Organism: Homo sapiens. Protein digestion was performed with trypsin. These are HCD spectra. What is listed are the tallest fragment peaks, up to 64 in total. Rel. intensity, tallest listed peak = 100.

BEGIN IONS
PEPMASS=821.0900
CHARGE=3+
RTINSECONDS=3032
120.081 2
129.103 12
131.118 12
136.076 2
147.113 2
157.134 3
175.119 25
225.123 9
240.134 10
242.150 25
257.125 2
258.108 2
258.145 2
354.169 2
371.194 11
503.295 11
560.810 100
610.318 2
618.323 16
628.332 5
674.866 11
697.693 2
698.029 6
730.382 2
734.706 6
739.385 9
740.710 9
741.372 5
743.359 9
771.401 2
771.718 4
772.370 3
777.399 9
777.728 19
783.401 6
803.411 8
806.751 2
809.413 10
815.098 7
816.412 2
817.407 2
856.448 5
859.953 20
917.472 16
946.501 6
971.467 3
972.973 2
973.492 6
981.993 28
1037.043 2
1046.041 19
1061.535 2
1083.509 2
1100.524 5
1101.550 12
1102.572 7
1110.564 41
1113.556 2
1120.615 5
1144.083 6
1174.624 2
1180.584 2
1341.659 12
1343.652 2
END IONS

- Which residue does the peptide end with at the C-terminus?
  Arginine [R].

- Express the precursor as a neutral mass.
  2460.248 Da, i.e. (m/z − 1.00728) × 3.

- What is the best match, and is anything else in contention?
  LQEKEDLQELN(+0.98)DRLAVYIDR
Match probability: 99%

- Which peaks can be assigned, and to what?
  [(136.076, "imm(Y)"), (175.119, "y1"), (225.123, "b2-NH3"), (240.134, "EK-H2O internal"), (242.150, "b2"), (258.108, "QE internal"), (258.145, "EK internal"), (354.169, "b3-NH3"), (371.194, "b3"), (503.295, "y8^2+"), (560.810, "y9^2+"), (610.318, "b5-H2O"), (618.323, "y10^2+"), (628.332, "b5"), (674.866, "y11^2+"), (697.693, "y17^3+"), (730.382, "y12-H2O^2+"), (739.385, "y12^2+"), (740.710, "y18^3+"), (743.359, "b6"), (783.401, "y19^3+"), (803.411, "y13^2+"), (856.448, "b7"), (859.953, "y14^2+"), (917.472, "y15^2+"), (981.993, "y16^2+"), (1037.043, "y17-H2O^2+"), (1046.041, "y17^2+"), (1101.550, "y18-H2O^2+"), (1110.564, "y18^2+"), (1120.615, "y9"), (1144.083, "b19^2+"), (1341.659, "b11")]